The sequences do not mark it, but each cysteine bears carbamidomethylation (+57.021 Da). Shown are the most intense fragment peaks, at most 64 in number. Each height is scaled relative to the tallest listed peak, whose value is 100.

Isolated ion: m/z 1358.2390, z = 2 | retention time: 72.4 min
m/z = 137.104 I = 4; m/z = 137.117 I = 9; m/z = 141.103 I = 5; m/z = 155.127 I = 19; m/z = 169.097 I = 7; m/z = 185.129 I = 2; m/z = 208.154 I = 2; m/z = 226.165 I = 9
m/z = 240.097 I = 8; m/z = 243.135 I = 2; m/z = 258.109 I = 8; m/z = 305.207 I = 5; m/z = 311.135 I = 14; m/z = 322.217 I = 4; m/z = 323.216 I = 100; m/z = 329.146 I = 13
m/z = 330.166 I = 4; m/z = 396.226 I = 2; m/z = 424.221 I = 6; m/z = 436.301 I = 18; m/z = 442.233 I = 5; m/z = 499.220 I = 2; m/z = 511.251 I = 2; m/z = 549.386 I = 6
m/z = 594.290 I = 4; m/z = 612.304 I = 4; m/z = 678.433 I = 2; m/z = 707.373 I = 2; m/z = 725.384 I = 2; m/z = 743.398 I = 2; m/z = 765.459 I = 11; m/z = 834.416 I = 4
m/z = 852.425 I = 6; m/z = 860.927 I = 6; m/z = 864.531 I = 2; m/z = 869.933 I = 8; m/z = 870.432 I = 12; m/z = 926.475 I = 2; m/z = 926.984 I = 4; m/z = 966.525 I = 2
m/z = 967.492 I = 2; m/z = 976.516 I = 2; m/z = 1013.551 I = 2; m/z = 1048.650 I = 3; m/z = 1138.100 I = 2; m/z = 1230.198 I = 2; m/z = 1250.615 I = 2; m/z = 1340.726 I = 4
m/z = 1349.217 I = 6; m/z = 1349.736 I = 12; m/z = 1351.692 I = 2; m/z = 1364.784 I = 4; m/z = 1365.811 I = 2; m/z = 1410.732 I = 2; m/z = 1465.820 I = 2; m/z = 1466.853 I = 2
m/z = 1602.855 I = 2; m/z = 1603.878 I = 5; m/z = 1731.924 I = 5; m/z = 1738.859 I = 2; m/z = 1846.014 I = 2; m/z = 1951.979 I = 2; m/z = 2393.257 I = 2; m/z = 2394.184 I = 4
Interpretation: EQALSTLQLEHTSTQALVSELLPAK[+8.0142] (99%)
Modified residues: a heavy SILAC label on K25
Formula: C112[13C]6H199N29[15N]2O41
Calculated monoisotopic mass: 2714.4582 Da
Intensity explained: 86%
Cleavages seen: 17 of 24
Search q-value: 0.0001
From protein: Nuclear mitotic apparatus protein 1 (NUMA1, Q14980)
Protein positions: 1340-1364
Protein's organism: Homo sapiens
Measured neutral mass: 2714.463 Da
Order not fixed by the main ion series: E1-Q2, S5-L7, Q8-L9, E10-H11, S13-Q15
Marked peaks:
323.216: y3
155.127: y1
436.301: y4
311.135: b3-H2O
329.146: b3
870.432: b16++ M+1
1349.736: precursor-NH3++
765.459: y7
137.117: y1-H2O
226.165: y2
258.109: b2
240.097: b2-H2O
869.933: b16++
169.097: int PA
1349.217: precursor-H2O++
860.927: b16-H2O++
424.221: b4-H2O
549.386: y5
141.103: int PA-CO
305.207: y3-H2O
442.233: b4
1731.924: y16
612.304: b6-H2O
330.166: int SEL
926.984: b17++ M+1
1364.784: y13
834.416: b15++
1048.650: y10
926.475: b17++
864.531: y8
185.129: int AL
208.154: y2-H2O
511.251: b5-H2O
2393.257: b22
743.398: b7
1465.820: y14
1351.692: b12
243.135: int LE
678.433: y6
725.384: b7-H2O
1738.859: b16
966.525: b9-H2O

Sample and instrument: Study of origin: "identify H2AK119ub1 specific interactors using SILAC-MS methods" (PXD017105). This sample is of Homo sapiens origin. The study seeks nuclear proteins that bind specifically to nucleosomes carrying H2A lysine 119 monoubiquitination. Immobilised unmodified H2A or H2AK119ub1 mononucleosomes were incubated with SILAC light or heavy 293T nuclear extracts, and the pull-downs were combined and analysed in forward and label-swapped reverse experiments, each in duplicate. Conditions of this sample: strain: HEK293T; material: nuclear extract pull-down; extract: mononucleosome pull-down, in-gel digest; bait: H2AK119ub1 mononucleosome and unmodified H2A mononucleosome mixed. The proteins underwent trypsin digestion. Note that the data were acquired on Q Exactive with HCD fragmentation.